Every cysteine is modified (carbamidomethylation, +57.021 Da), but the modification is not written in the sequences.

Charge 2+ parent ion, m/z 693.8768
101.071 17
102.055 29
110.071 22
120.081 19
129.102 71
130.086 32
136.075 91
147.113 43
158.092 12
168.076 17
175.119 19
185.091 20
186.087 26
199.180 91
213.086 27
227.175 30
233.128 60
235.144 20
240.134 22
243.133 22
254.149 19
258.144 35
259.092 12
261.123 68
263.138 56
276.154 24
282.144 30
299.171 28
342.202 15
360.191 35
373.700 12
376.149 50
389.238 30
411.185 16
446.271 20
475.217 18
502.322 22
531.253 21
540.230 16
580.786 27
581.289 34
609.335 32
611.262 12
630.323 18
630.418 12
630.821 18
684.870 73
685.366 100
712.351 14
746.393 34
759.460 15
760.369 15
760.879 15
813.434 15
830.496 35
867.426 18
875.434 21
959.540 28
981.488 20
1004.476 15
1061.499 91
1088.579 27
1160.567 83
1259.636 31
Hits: {"QGLEEAEKILEK": "99%"}
Monoisotopic mass: 1385.7402 Da | Intensity explained: 39% | Source protein: F-actin cross-linking protein (MEDL_7186, A0A8S3Q5J1) | Protein's organism: Mytilus edulis | Residues whose order the peaks leave open: Q1-G2
Explained peaks:
101.071 17 a1
102.055 29 imm(E)
110.071 22 unknown
120.081 19 unknown
129.102 71 y1-H2O
130.086 32 y1-NH3
136.075 91 unknown
147.113 43 y1
158.092 12 a2
168.076 17 b2-H2O
175.119 19 unknown
185.091 20 unknown
186.087 26 b2
199.180 91 unknown
213.086 27 unknown
227.175 30 unknown
233.128 60 unknown
235.144 20 unknown
240.134 22 unknown
243.133 22 unknown
254.149 19 unknown
258.144 35 y2-H2O
259.092 12 unknown
261.123 68 unknown
263.138 56 unknown
276.154 24 y2
282.144 30 b3-NH3
299.171 28 b3
342.202 15 unknown
360.191 35 unknown
373.700 12 unknown
376.149 50 unknown
389.238 30 y3
411.185 16 b4-NH3
446.271 20 unknown
475.217 18 unknown
502.322 22 y4
531.253 21 unknown
540.230 16 b5-NH3
580.786 27 unknown
581.289 34 unknown
609.335 32 unknown
611.262 12 b6-NH3
630.323 18 unknown
630.418 12 y5
630.821 18 unknown
684.870 73 prec-H2O++
685.366 100 prec-NH3++
712.351 14 unknown
746.393 34 unknown
759.460 15 y6
760.369 15 unknown
760.879 15 unknown
813.434 15 unknown
830.496 35 y7
867.426 18 b8-H2O
875.434 21 unknown
959.540 28 y8
981.488 20 b9-NH3
1004.476 15 unknown
1061.499 91 unknown
1088.579 27 y9
1160.567 83 unknown
1259.636 31 unknown

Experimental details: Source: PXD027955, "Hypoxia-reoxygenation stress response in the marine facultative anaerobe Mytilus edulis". Derived from Mytilus edulis. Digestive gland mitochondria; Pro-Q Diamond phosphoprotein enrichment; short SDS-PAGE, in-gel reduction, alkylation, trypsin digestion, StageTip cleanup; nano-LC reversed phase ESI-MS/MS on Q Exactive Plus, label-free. Conditions of this sample: material: digestive gland mitochondria; extract: phosphoprotein enrichment; treatment: hypoxia-reoxygenation (10 min anoxia, 15 min reoxygenation). Proteins were proteolysed with trypsin.